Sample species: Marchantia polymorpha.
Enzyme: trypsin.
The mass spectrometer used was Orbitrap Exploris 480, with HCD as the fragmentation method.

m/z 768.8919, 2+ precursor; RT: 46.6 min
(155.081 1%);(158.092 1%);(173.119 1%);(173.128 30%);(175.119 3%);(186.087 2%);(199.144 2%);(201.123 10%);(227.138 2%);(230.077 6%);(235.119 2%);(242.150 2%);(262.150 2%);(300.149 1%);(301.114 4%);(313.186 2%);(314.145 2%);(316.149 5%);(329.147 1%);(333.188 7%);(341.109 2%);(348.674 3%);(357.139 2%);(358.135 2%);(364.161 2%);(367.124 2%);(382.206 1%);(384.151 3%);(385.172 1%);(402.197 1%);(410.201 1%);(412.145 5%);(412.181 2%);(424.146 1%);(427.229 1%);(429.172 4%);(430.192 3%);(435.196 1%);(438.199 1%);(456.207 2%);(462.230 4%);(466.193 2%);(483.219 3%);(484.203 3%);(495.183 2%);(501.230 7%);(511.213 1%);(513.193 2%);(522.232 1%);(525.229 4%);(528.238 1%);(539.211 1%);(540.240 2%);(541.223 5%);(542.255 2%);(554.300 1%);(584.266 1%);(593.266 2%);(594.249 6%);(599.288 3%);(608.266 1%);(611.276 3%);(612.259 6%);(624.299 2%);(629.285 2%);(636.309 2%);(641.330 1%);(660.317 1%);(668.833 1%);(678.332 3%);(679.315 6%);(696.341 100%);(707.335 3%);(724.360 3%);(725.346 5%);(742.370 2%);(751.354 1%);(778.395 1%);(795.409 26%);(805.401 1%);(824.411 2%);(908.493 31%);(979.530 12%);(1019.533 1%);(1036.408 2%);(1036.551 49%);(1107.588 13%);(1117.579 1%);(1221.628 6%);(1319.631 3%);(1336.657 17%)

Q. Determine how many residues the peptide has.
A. Its length is 15 residues.

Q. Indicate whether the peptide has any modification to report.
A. No, there is none to report.

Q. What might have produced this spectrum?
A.
1. TVDNAGALVPHEASR 99%

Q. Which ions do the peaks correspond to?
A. {"y(1)": 175.119, "y(2)": 262.150, "y(3)": 333.188, "y(4)": 462.230, "y(5)": 599.288, "y(6)": 696.341, "y(7)": 795.409, "y(8)": 908.493, "y(9)": 979.530, "y(10)": 1036.551, "y(11)": 1107.588, "y(11)(2+)": 554.300, "y(12)": 1221.628, "y(13)": 1336.657, "y(13)(2+)": 668.833, "b(2)": 201.123, "b(3)": 316.149, "b(4)": 430.192, "b(5)": 501.230, "b(7)": 629.285, "b(8)": 742.370, "y(1)-NH3": 158.092, "y(6)-H2O": 678.332, "y(6)-NH3": 679.315, "y(10)-NH3": 1019.533, "y(13)-NH3": 1319.631, "y(13)-NH3(2+)": 660.317, "b(4)-H2O": 412.181, "b(5)-H2O": 483.219, "b(5)-NH3": 484.203, "b(6)-H2O": 540.240, "b(6)-NH3": 541.223, "b(7)-H2O": 611.276, "b(7)-NH3": 612.259, "b(8)-H2O": 724.360, "b(8)-NH3": 725.346, "b(9)-NH3": 824.411, "a(2)": 173.128, "a(4)": 402.197, "int(NA)": 186.087, "int(DN)": 230.077, "int(PH)": 235.119, "int(GAL)": 242.150, "int(DNA)": 301.114, "int(AGAL)": 313.186, "int(NAGA)": 314.145, "int(VDN)": 329.147, "int(DNAG)": 358.135, "int(PHE)": 364.161, "int(PHEA)": 435.196, "int(PHEAS)": 522.232}

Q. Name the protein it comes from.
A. Uncharacterized protein (Mp_7g11180, A0AAF6BYC1), residues 57 to 71; it is shared, with other genes numbering 1.

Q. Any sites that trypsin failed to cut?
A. No site was missed.

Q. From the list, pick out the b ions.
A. b2, b3, b4, b5, b7 and b8.